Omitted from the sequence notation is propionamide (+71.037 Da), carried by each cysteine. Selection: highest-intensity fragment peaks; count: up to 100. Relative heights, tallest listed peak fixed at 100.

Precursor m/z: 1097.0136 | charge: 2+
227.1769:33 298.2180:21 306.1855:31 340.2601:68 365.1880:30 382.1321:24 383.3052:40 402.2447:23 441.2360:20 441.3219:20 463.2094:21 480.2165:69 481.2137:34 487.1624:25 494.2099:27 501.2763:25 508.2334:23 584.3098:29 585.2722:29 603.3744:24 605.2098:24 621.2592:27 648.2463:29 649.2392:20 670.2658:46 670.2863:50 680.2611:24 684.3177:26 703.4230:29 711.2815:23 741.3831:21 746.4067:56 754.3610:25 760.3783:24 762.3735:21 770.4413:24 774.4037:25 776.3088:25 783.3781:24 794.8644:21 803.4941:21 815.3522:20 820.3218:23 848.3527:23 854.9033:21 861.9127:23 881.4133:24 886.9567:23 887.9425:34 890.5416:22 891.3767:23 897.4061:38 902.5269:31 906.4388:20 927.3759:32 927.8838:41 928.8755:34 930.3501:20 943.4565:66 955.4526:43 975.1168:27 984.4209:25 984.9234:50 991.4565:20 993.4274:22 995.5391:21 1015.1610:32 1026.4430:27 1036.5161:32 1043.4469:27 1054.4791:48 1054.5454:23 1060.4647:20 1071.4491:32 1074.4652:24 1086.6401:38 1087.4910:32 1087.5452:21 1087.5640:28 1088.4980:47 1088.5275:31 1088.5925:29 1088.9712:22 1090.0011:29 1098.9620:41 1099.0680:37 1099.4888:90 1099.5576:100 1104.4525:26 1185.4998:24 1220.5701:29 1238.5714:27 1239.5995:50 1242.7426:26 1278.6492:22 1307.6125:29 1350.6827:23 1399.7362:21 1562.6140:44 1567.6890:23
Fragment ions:
227.1769,b2
340.2601,b3
365.1880,y3
480.2165,y4
670.2863,y5
746.4067,b7
783.3781,y6
897.4061,y7
927.3759,y15++
927.8838,y15++ isotope
1071.4491,y8
1088.4980,precursor-NH3++
1185.4998,y9
1562.6140,y12
Candidate: LLLAGYDDFNCNIW[Trp->Kynurenin]DAM[Oxidation]K (fairly confident)
Modifications: oxidation to kynurenine on W14 and oxidation on M17; Chemical formula: C97H145N23O31S2; Matched intensity: 19%; Bond coverage: 11 of 17; From protein: Guanine nucleotide-binding protein G(I)/G(S)/G(T) subunit beta-2 (GNB2, P62879); Location: 284-301; Taxon: Homo sapiens; Precursor neutral mass: 2192.013 Da; Order not fixed by the main ion series: A4-Y6, D8-F9, A16-K18

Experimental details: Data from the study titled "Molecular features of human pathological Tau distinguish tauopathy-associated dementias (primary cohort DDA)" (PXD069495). Source organism: Homo sapiens. Recorded for this sample: material: cerebral cortex; clinical group: chronic traumatic encephalopathy; extract: sarkosyl-insoluble fraction. Peptides were generated by digestion with trypsin. MS/MS acquired on timsTOF Pro.